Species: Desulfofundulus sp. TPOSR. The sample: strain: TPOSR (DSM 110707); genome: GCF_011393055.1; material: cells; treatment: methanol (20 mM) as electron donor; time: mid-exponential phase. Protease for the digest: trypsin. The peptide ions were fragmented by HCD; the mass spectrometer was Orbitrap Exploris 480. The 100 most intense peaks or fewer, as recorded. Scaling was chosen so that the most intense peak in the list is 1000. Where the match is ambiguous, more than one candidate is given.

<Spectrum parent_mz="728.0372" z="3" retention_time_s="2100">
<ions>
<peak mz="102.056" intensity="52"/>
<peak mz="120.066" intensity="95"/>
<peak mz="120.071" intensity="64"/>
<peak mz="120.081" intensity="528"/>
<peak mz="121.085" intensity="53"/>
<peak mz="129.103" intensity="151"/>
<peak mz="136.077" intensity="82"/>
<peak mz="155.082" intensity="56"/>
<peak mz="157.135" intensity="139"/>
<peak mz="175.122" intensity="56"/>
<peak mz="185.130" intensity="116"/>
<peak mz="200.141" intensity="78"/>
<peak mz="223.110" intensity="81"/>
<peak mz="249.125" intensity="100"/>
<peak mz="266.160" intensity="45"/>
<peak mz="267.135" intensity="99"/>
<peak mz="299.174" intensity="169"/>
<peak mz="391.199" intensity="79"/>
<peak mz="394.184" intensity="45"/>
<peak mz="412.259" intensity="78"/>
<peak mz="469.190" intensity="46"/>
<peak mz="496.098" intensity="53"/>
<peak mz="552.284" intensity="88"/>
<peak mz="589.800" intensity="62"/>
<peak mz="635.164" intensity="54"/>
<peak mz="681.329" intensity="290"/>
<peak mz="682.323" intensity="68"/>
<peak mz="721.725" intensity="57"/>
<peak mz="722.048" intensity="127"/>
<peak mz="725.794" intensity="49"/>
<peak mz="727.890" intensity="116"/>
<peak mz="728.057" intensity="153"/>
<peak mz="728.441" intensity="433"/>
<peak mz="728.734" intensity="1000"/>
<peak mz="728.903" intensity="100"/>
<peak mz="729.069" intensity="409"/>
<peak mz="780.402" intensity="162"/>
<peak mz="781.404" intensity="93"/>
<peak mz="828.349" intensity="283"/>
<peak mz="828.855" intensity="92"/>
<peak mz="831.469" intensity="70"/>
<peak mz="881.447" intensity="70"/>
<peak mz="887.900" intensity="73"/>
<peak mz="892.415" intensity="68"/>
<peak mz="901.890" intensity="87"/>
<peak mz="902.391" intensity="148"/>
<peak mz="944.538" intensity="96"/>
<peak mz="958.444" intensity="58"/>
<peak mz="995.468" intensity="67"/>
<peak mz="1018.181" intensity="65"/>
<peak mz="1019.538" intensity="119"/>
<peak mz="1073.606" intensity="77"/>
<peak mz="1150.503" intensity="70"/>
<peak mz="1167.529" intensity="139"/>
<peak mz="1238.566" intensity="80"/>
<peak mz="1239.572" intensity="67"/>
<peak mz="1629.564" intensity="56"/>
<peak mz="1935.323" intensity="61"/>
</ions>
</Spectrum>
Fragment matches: 175.122 = y1; 552.284 = y4; 681.329 = y5; 780.402 = y6; 881.447 = y7; 995.468 = y8; 1167.529 = y10; 1238.566 = y11; 185.130 = b2; 299.174 = b3; 412.259 = b4; 944.538 = b9; 1150.503 = y10-NH3; 157.135 = a2; 722.048 = prec-H2O 3+; 391.199 = internal NLY; 102.056 = immonium E; 136.077 = immonium Y; 781.404 = y6 M+1; 1239.572 = y11 M+1
Peptide matches:
- AINLYIGQAAGDNTVEDYVR, near certain, 99%
Modifications: none
Formula: C95H148N26O33
Precursor mass error: +9.0 ppm
Matched intensity: 29%
Bond coverage: 11 of 19
Peptide ends: one end was not made by the enzyme
Order not fixed by the main ion series: A1-I2, Y5-A9, G11-D12, D17-V19